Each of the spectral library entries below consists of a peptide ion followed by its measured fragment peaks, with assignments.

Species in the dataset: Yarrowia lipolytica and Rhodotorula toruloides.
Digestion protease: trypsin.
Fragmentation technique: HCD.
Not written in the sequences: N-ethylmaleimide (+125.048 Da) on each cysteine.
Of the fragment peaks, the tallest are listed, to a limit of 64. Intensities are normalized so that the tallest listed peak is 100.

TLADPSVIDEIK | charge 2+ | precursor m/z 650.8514
110.071,2 120.080,6 120.726,3
129.102,2(y1-18) 136.075,5 143.117,2
147.113,3(y1) 161.092,4 171.076,2
175.119,4 178.316,3 187.124,2
187.144,100(a2) 189.087,4 199.180,3
215.139,53(b2) 215.162,2 233.164,2
260.196,2(y2) 266.150,3 272.171,3
274.188,3 286.176,9(b3) 300.154,3(int. LAD)
401.204,14(b4) 450.757,17(y8^2+) 460.252,2
461.253,4 504.266,5(y4) 520.290,4
607.319,3 608.322,6 609.327,6
617.353,8(y5) 622.343,4 633.371,4
641.309,5 678.358,4 679.363,7
680.361,11 716.421,3(y6) 754.397,4
792.443,4 793.448,4 794.447,6
803.450,6(y7) 804.374,2 812.865,3
827.381,3 862.391,4 882.491,4(y8-18)
900.349,2 900.504,95(y8) 940.466,3
1015.530,31(y9) 1022.503,2 1023.502,4(b10-18)
1024.505,6 1068.549,2(y10-18) 1086.567,94(y10)
1109.527,3 1110.535,6 1111.537,14
1198.561,2
Match confidence: 0.99

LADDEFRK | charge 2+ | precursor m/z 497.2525
110.070,6 120.080,8(immonium F) 129.101,6(y1-18)
136.074,10 145.096,3 147.112,7(y1)
157.132,37(a2) 166.060,4 175.118,4
181.107,8 185.127,30(b2) 192.075,9
209.102,34 217.080,3 219.133,2
231.111,8 300.154,8(b3) 303.212,3(y2)
347.678,8(y5^2+) 362.202,6 392.726,9
405.192,29(y6^2+) 415.181,3(b4) 418.202,3
431.704,3(y7-18^2+) 440.710,56(y7^2+) 450.281,11(y3)
453.218,3 461.248,3 475.225,10
475.290,4 484.274,3 487.753,3
488.246,8(precursor-18^2+) 558.306,4 566.256,3
579.324,14(y4) 604.327,4 627.332,3
638.288,5 651.343,3 673.346,3
674.337,3 681.280,7 691.360,14
694.351,27(y5) 722.378,3 752.320,5
773.377,9 774.379,30 784.444,56
791.368,7(y6-18) 792.356,3(y6-17) 809.376,100(y6)
820.415,5 821.408,4 838.424,3
847.391,4(b7) 851.424,5 862.401,5(y7-18)
865.405,5 880.413,57(y7) 887.461,4
949.460,8
Match confidence: 0.99

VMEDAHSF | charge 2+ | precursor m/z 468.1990
110.070,26(immonium H) 120.080,7(immonium F) 129.101,5
130.085,5 136.075,4 137.023,4
147.112,5 151.066,4 155.117,82
157.132,10 175.118,9 178.320,18
185.092,7 203.120,100(a2) 209.102,8(int. AH)
231.115,19(b2) 237.928,4 245.297,5
261.089,7(int. ME) 312.121,11 326.120,5
354.665,5 361.858,7 372.164,8(y3-18)
390.177,20(y3) 392.784,7 407.161,9
407.769,16 418.663,11(y7^2+) 425.177,12
435.163,8 443.857,6 449.838,6
453.171,25(int. EDAH) 458.732,4 461.214,18(y4)
540.203,20 556.220,7 576.243,15(y5)
584.210,12 594.219,5 608.819,5
669.260,8 671.247,9 687.272,34(y6-18)
705.282,92(y6) 751.335,11 818.313,8(y7-18)
836.321,66(y7) 838.370,5
Match confidence: 0.99